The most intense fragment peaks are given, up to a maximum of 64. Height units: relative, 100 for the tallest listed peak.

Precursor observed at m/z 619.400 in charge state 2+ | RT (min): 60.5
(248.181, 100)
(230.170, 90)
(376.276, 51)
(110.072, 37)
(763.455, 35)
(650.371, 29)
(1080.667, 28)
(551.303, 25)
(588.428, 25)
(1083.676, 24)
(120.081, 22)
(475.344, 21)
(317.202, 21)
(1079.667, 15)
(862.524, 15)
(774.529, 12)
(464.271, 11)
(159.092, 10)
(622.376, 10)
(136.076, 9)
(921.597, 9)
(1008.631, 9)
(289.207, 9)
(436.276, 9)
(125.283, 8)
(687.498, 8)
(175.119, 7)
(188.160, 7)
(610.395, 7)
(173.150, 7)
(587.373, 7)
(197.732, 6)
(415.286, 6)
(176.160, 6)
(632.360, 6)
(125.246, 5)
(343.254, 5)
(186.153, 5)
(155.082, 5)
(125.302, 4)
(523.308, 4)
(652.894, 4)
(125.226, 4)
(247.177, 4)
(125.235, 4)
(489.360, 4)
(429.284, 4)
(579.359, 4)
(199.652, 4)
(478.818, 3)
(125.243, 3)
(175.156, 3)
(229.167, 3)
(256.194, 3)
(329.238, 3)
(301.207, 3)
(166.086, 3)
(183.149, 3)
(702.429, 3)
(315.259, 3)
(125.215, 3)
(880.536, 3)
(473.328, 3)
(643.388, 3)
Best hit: [+229.1629]-SFSVLVK[+229.1629]
Match confidence: almost certain
Other contenders: nothing close
Modifications: a TMT 6/10/11-plex tag on the N-terminus and a TMT 6/10/11-plex tag on K7
Chemical formula: C53[13C]8H102N10[15N]2O14
Calculated monoisotopic mass: 1236.7848 Da
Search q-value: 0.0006
Source protein: Calcyclin-binding protein (cacybp, A0A8C4ZF40)
Order not shown by the fragments: none
Fragment annotation:
(248.181, 100) ?
(230.170, 90) tag ion
(376.276, 51) y1
(110.072, 37) ?
(763.455, 35) b5
(650.371, 29) b4
(1080.667, 28) ?
(551.303, 25) b3
(588.428, 25) y3
(1083.676, 24) ?
(120.081, 22) imm. F
(475.344, 21) y2
(317.202, 21) b1
(1079.667, 15) ?
(862.524, 15) b6
(774.529, 12) y5
(464.271, 11) b2
(159.092, 10) ?
(622.376, 10) a4
(136.076, 9) ?
(921.597, 9) y6
(1008.631, 9) ?
(289.207, 9) a1
(436.276, 9) a2
(125.283, 8) ?
(687.498, 8) y4
(175.119, 7) ?
(188.160, 7) ?
(610.395, 7) prec-H2O++
(173.150, 7) ?
(587.373, 7) ?
(197.732, 6) ?
(415.286, 6) ?
(176.160, 6) ?
(632.360, 6) b4-H2O
(125.246, 5) ?
(343.254, 5) ?
(186.153, 5) ?
(155.082, 5) ?
(125.302, 4) ?
(523.308, 4) a3
(652.894, 4) ?
(125.226, 4) ?
(247.177, 4) ?
(125.235, 4) ?
(489.360, 4) ?
(429.284, 4) ?
(579.359, 4) ?
(199.652, 4) ?
(478.818, 3) ?
(125.243, 3) ?
(175.156, 3) ?
(229.167, 3) ?
(256.194, 3) ?
(329.238, 3) ?
(301.207, 3) ?
(166.086, 3) ?
(183.149, 3) ?
(702.429, 3) ?
(315.259, 3) ?
(125.215, 3) ?
(880.536, 3) ?
(473.328, 3) ?
(643.388, 3) ?

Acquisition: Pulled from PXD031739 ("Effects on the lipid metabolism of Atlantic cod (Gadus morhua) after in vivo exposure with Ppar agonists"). The biological source of the sample is Gadus morhua. Experimental condition: material: liver. Peptides were produced with trypsin as the protease. Peptides were fragmented with HCD and the spectra were recorded on Q Exactive.